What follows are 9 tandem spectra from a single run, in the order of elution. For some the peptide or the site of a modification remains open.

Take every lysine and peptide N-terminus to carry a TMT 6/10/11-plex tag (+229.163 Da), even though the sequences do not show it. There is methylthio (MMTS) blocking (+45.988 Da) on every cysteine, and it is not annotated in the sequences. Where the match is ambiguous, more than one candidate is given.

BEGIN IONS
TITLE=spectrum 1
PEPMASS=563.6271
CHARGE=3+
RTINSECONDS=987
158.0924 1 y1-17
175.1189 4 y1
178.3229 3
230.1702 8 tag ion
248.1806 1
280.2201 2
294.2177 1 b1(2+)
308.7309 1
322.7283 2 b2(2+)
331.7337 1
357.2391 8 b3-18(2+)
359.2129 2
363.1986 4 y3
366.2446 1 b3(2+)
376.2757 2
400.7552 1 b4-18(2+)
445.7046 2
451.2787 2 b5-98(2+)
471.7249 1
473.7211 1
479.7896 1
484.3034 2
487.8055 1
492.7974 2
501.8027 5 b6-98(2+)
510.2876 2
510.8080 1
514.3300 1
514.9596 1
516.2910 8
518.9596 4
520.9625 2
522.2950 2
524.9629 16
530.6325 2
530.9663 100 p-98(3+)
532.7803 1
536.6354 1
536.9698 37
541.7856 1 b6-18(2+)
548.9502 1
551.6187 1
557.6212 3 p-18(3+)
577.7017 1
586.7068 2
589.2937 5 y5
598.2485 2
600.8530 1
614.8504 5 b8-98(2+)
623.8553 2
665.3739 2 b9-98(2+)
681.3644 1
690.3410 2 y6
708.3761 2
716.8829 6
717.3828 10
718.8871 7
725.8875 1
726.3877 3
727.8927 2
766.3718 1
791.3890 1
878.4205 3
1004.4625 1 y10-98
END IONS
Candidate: KGSST[Phospho]TPQ[Deamidated]TSR
Estimated confidence: 0.50
Other possibilities: something unlisted, probability 0.50

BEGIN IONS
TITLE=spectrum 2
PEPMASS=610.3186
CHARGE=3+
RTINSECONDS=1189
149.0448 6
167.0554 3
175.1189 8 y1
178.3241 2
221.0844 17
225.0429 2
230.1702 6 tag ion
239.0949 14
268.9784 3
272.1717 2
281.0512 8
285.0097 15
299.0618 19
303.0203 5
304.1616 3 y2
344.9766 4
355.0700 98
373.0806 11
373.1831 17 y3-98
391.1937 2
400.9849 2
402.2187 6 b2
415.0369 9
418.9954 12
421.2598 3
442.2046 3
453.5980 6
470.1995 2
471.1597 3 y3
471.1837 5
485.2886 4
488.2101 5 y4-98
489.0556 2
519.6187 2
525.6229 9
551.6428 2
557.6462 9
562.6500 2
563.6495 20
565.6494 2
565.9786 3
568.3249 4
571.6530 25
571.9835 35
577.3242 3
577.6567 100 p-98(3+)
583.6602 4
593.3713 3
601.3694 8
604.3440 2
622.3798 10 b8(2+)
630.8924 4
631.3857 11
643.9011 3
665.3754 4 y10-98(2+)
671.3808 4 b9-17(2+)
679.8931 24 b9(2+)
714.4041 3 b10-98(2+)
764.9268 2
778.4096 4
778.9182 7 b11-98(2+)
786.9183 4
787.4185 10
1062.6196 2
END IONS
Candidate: GDASGLKRN[Deamidated]S[Phospho]ER
Estimated confidence: 0.50
Other possibilities: something unlisted, probability 0.50

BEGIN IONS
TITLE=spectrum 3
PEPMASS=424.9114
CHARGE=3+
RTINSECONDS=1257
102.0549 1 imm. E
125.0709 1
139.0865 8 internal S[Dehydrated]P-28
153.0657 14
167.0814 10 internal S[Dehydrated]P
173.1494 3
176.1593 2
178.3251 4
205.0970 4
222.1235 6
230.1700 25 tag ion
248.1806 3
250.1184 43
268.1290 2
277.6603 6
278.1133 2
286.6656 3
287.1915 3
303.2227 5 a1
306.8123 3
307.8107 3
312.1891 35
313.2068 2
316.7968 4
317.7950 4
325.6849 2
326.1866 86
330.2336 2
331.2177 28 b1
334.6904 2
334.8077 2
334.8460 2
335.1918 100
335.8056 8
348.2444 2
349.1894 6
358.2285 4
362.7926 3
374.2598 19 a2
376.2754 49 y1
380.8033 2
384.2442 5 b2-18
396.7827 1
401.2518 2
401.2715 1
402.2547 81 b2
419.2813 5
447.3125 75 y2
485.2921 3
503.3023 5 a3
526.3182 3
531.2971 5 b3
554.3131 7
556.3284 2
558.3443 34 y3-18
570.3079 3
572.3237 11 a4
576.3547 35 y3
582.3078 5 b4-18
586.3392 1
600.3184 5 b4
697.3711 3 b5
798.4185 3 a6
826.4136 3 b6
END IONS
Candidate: TAES[Dehydrated]PEAK
Estimated confidence: 0.90
Modifications: dehydration on S4
Intensity explained: 51%

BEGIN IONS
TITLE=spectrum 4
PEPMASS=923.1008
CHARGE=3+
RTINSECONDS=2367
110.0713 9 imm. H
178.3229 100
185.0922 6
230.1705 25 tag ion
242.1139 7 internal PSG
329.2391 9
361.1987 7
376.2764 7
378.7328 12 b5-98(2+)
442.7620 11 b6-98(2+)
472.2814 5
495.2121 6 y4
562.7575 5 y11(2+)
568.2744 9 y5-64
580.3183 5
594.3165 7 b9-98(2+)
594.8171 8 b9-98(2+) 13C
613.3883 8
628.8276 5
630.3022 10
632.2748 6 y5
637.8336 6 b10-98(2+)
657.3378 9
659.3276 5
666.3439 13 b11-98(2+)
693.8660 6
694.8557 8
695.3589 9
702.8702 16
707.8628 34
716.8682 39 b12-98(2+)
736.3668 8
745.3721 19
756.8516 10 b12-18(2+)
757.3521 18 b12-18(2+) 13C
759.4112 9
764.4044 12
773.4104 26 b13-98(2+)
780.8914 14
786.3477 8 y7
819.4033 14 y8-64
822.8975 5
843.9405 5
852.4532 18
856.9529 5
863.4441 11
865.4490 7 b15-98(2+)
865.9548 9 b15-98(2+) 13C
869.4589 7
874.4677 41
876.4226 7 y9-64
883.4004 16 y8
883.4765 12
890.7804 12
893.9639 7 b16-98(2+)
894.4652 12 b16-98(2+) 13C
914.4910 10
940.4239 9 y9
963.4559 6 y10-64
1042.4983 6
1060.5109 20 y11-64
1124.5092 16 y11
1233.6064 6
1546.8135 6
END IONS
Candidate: SRTLS[Phospho]QSSESGTLPSGPPGHTM[Oxidation]EV
Estimated confidence: 0.60
Other possibilities: S[Phospho]RTLSQSSESGTLPSGPPGHTM[Oxidation]EV, probability 0.30; SRT[Phospho]LSQSSESGTLPSGPPGHTM[Oxidation]EV, probability 0.05
These differ only in where the modification sits.

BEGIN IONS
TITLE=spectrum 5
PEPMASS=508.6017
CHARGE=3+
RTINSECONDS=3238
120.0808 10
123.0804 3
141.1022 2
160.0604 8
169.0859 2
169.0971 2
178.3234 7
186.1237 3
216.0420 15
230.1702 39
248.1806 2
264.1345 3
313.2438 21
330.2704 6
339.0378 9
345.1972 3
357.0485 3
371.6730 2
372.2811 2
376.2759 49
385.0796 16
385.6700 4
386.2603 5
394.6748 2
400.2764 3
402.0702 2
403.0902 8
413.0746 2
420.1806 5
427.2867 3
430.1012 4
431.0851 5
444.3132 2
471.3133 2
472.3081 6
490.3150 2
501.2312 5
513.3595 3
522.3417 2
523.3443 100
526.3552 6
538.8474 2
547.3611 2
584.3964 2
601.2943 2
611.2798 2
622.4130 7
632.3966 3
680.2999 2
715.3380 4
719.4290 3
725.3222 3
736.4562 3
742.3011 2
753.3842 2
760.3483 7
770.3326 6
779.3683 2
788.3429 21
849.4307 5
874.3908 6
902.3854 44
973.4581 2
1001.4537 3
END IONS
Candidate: none found

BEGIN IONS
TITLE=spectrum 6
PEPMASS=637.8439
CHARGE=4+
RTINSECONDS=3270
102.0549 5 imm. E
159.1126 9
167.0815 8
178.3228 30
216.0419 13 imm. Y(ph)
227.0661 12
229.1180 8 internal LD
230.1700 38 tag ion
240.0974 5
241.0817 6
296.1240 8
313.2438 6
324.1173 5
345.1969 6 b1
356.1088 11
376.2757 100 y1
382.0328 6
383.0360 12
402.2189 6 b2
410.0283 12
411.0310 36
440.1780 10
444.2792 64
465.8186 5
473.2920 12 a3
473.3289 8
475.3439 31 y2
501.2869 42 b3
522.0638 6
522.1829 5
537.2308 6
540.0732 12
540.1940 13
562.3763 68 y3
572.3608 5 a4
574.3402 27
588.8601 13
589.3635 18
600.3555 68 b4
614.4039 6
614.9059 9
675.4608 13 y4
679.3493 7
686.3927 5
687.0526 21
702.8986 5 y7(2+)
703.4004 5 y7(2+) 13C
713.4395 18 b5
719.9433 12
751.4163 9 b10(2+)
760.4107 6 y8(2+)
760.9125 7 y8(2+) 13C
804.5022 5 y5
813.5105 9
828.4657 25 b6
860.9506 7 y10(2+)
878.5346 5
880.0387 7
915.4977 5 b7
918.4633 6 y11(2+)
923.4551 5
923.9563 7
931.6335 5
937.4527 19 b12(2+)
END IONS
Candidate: N[Deamidated]GVVLDSNDKY[Phospho]EISVK
Estimated confidence: 0.90
Modifications: deamidation on N1 and phosphorylation on Y11
Intensity explained: 54%

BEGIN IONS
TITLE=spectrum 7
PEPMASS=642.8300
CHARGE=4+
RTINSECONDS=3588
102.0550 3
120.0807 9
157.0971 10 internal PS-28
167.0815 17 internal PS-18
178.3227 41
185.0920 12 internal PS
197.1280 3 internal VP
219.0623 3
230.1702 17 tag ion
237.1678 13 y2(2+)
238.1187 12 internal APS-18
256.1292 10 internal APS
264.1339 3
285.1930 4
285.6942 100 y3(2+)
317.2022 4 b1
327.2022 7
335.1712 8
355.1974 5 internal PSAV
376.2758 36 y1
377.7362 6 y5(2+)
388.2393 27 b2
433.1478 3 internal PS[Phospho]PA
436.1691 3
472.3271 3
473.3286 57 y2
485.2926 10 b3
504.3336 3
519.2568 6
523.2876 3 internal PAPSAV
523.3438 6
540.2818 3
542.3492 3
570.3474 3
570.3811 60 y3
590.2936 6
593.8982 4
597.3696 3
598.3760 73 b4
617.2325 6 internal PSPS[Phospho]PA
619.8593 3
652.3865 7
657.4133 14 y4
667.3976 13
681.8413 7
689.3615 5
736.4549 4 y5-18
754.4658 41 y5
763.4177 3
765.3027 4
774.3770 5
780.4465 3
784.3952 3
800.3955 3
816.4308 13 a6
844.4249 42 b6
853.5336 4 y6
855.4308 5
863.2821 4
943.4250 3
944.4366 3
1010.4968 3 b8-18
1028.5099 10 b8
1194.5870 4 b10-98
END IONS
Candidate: SAPIPCPSPS[Phospho]PAPSAVPSPPK
Estimated confidence: 0.90
Other possibilities: SAPIPCPS[Phospho]PSPAPSAVPSPPK, probability 0.05
These differ only in where the modification sits.
Modifications: phosphorylation on S10
Intensity explained: 76%

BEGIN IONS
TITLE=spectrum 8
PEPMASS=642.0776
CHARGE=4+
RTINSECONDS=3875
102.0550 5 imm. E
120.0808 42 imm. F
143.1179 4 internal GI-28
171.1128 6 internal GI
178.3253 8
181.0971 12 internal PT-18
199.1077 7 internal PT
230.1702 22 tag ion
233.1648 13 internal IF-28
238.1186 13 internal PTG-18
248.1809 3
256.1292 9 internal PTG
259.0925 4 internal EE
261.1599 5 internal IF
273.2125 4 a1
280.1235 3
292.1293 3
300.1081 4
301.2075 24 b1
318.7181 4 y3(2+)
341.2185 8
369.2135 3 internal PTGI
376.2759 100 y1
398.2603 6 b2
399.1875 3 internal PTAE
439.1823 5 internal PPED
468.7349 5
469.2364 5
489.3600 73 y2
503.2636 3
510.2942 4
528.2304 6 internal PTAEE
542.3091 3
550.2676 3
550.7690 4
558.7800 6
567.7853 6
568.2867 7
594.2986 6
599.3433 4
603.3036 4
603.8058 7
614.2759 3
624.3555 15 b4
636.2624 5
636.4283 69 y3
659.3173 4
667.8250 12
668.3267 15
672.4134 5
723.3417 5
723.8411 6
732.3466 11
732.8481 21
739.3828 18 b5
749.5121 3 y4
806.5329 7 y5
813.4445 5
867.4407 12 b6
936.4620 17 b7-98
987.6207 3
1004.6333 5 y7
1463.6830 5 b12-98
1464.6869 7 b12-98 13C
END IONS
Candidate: APPEDQS[Phospho]PTAEEPTGIFLK
Estimated confidence: 0.99
Modifications: phosphorylation on S7
Intensity explained: 73%

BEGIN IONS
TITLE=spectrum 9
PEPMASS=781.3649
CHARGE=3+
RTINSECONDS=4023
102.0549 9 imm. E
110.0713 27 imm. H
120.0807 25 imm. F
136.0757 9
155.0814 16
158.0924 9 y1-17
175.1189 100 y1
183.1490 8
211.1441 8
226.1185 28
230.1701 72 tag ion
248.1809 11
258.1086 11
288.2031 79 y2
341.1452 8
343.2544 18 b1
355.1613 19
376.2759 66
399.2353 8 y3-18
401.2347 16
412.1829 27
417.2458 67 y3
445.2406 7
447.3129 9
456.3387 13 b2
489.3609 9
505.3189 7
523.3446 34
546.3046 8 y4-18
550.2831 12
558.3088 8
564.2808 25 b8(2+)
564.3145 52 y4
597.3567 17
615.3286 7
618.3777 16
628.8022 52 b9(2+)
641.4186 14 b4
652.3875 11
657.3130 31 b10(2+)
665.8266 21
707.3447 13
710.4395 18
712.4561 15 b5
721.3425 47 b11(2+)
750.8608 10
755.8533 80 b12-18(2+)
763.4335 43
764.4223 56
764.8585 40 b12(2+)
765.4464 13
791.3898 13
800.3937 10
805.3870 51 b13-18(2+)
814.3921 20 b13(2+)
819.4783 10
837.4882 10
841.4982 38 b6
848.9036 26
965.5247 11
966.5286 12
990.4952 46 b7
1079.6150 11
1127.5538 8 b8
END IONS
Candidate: LLANAECHEGQSVCFEIR selected as M+2
Estimated confidence: 0.99
Modifications: only the fixed ones
Intensity explained: 60%

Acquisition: The analysed material came from Mus musculus. Sample details: strain: C57BL/6J; material: quadriceps muscle; extract: TiO2 phosphopeptide enrichment (acetyl-lysine flow-through); sex: male; mixed groups: young, aged, aged + Corylin, pooled reference. Protease used: trypsin. The instrument was Orbitrap Fusion Lumos.